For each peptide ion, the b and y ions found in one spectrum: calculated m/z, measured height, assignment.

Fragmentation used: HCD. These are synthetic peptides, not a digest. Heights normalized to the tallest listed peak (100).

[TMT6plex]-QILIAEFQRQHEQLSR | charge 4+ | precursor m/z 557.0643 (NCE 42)
120.08 -- 20 = imm. F
175.12 -- 21 = y1+
262.15 -- 7 = y2+
358.23 -- 100 = b1+
375.24 -- 5 = y3+
471.31 -- 73 = b2+
503.29 -- 9 = y4+
584.40 -- 34 = b3+
591.31 -- 2 = y9++
632.34 -- 9 = y5+
664.84 -- 6 = y10++
697.48 -- 6 = b4+
729.37 -- 3 = y11++
764.88 -- 6 = y12++
768.52 -- 2 = b5+
769.40 -- 8 = y6+
821.43 -- 3 = y13++
897.45 -- 7 = y7+

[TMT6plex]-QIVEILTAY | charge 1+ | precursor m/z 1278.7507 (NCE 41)
358.23 -- 100 = b1+
471.31 -- 60 = b2+
570.38 -- 41 = b3+
699.42 -- 56 = b4+
812.51 -- 7 = b5+
925.59 -- 1 = b6+

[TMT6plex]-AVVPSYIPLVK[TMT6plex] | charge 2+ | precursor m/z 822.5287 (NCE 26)
301.21 -- 12 = b1+
376.28 -- 17 = y1+
400.28 -- 31 = b2+
475.34 -- 6 = y2+
499.34 -- 100 = b3+
573.36 -- 2 = y8++
622.89 -- 2 = y9++
683.43 -- 2 = b5+
685.48 -- 36 = y4+
798.57 -- 4 = y5+
846.49 -- 5 = b6+
959.58 -- 12 = b7+
961.63 -- 1 = y6+
1048.66 -- 1 = y7+
1145.71 -- 35 = y8+
1169.71 -- 1 = b9+
1244.78 -- 6 = y9+
1268.78 -- 3 = b10+
1343.85 -- 3 = y10+

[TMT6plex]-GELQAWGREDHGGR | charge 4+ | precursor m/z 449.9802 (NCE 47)
175.12 -- 21 = y1+
213.61 -- 5 = y4++
232.14 -- 5 = y2+
287.19 -- 45 = b1+
289.16 -- 23 = y3+
416.23 -- 100 = b2+
426.22 -- 33 = y4+
442.21 -- 5 = y8++
529.32 -- 14 = b3+
535.25 -- 2 = y9++
541.25 -- 3 = y5+
657.38 -- 4 = b4+
670.29 -- 3 = y6+

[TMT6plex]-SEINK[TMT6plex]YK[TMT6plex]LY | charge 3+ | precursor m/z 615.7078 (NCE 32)
182.08 -- 5 = y1+
295.17 -- 6 = y2+
317.20 -- 35 = b1+
446.24 -- 100 = b2+
515.82 -- 56 = b5++
559.33 -- 44 = b3+
586.88 -- 35 = y5++
597.35 -- 68 = b6++
643.90 -- 56 = y6++
652.42 -- 69 = y3+
673.37 -- 37 = b4+
700.44 -- 90 = y7++
764.96 -- 69 = y8++
815.49 -- 69 = y4+
1030.63 -- 10 = b5+
1193.69 -- 6 = b6+

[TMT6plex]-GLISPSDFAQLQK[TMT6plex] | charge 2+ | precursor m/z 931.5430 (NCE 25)
287.19 -- 12 = b1+
376.28 -- 44 = y1+
400.28 -- 54 = b2+
504.33 -- 32 = y2+
513.36 -- 99 = b3+
600.39 -- 100 = b4+
617.42 -- 26 = y3+
631.85 -- 5 = y9++
675.37 -- 5 = y10++
745.48 -- 18 = y4+
784.48 -- 5 = b6+
788.45 -- 2 = y12++
816.51 -- 13 = y5+
899.50 -- 92 = b7+
963.58 -- 73 = y6+
1046.57 -- 10 = b8+
1117.61 -- 14 = b9+
1165.64 -- 4 = y8+
1245.67 -- 16 = b10+
1262.69 -- 71 = y9+
1349.73 -- 66 = y10+
1358.75 -- 14 = b11+
1462.81 -- 21 = y11+
1486.81 -- 14 = b12+

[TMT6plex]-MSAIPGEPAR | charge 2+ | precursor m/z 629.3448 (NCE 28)
175.12 -- 31 = y1+
343.21 -- 95 = y3+
361.21 -- 27 = b1+
448.24 -- 13 = b2+
519.28 -- 34 = b3+
626.33 -- 59 = y6+
632.36 -- 100 = b4+
739.41 -- 8 = y7+
786.44 -- 3 = b6+
810.45 -- 9 = y8+
897.48 -- 31 = y9+
915.48 -- 63 = b7+
1083.57 -- 6 = b9+

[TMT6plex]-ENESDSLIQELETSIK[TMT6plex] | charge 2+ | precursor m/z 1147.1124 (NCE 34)
359.21 -- 27 = b1+
376.28 -- 89 = y1+
473.26 -- 15 = b2+
489.36 -- 26 = y2+
576.39 -- 35 = y3+
677.44 -- 50 = y4+
804.36 -- 100 = b5+
806.48 -- 36 = y5+
891.39 -- 33 = b6+
919.57 -- 32 = y6+
1004.47 -- 65 = b7+
1117.56 -- 52 = b8+
1176.67 -- 26 = y8+
1245.62 -- 17 = b9+
1289.75 -- 30 = y9+
1374.66 -- 35 = b10+
1489.87 -- 24 = y11+
1616.79 -- 18 = b12+

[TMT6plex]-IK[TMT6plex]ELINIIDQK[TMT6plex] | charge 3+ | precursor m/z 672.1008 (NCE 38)
343.25 -- 5 = b1+
350.76 -- 2 = b2++
376.28 -- 13 = y1+
415.28 -- 31 = b3++
471.82 -- 42 = b4++
504.33 -- 37 = y2+
528.37 -- 31 = b5++
585.39 -- 100 = b6++
619.36 -- 37 = y3+
641.93 -- 40 = b7++
698.47 -- 9 = b8++
732.45 -- 26 = y4+
755.98 -- 15 = b9++
820.01 -- 2 = b10++
829.55 -- 3 = b3+
836.52 -- 3 = y10++
845.53 -- 6 = y5+
942.64 -- 3 = b4+
959.57 -- 9 = y6+
1055.72 -- 2 = b5+
1072.66 -- 2 = y7+
1169.77 -- 3 = b6+
1282.85 -- 1 = b7+

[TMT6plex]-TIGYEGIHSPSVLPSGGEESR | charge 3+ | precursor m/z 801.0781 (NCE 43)
175.12 -- 14 = y1+
262.15 -- 20 = y2+
331.22 -- 18 = b1+
391.19 -- 6 = y3+
444.30 -- 14 = b2+
501.32 -- 27 = b3+
550.80 -- 7 = b8++
594.32 -- 10 = b9++
634.28 -- 5 = y6+
664.39 -- 23 = b4+
721.31 -- 8 = y7+
793.43 -- 25 = b5+
818.36 -- 42 = y8+
850.45 -- 100 = b6+
931.45 -- 10 = y9+
963.53 -- 36 = b7+
1030.52 -- 6 = y10+
1117.55 -- 4 = y11+
1214.60 -- 31 = y12+
1301.63 -- 7 = y13+

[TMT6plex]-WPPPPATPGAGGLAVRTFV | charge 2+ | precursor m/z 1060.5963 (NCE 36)
265.15 -- 1 = y2+
416.25 -- 100 = b1+
513.30 -- 11 = b2+
522.30 -- 2 = y4+
572.83 -- 7 = y12++
610.36 -- 1 = b3+
621.37 -- 1 = y5+
623.35 -- 3 = y13++
692.41 -- 2 = y6+
707.41 -- 6 = b4+
755.92 -- 59 = y16++
804.46 -- 26 = b5+
852.98 -- 20 = y18++
862.51 -- 2 = y8+
919.54 -- 4 = y9+
976.55 -- 1 = b7+
990.57 -- 2 = y10+
1047.59 -- 3 = y11+
1144.65 -- 28 = y12+
1201.66 -- 1 = b10+
1245.69 -- 5 = y13+
1316.73 -- 3 = y14+
1413.78 -- 14 = y15+
1510.84 -- 19 = y16+
1607.89 -- 12 = y17+
1704.94 -- 20 = y18+

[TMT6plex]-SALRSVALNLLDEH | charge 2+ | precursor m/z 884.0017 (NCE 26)
156.08 -- 43 = y1+
285.12 -- 14 = y2+
400.15 -- 29 = y3+
741.95 -- 100 = b12++
806.47 -- 100 = b13++
1482.88 -- 14 = b12+
1611.93 -- 29 = b13+